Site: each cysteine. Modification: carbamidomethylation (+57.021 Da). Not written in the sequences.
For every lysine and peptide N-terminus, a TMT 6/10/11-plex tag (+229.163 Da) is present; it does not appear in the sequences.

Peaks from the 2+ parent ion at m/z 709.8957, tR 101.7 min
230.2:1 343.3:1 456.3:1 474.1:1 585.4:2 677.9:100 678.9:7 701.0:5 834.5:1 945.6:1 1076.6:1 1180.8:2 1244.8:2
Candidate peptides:
* LLEM[Oxidation]VGLQDR (90%)
PTMs: oxidation on M4
Intensity explained: 11%
Observed mass: 1417.777 Da
Order not shown by the fragments: M4-D9
Fragment matches: 834.5 is y7, 1076.6 is y9, 343.3 is b1, 456.3 is b2, 585.4 is b3, 1244.8 is b9, 701.0 is precursor-H2O^2+

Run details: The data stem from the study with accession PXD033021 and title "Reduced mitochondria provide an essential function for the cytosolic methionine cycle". Organism: Paratrimastix pyriformis. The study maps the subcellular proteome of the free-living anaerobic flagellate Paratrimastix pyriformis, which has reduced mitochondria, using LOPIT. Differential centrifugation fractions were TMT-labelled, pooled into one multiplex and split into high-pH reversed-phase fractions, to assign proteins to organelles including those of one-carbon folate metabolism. Recorded for this sample: material: cells; tmt channels: differential centrifugation subcellular fractions (LOPIT). Proteins were digested with trypsin. Instrument = Orbitrap Fusion; fragmentation = CID. The fragment scans are low resolution (about ±0.5 m/z).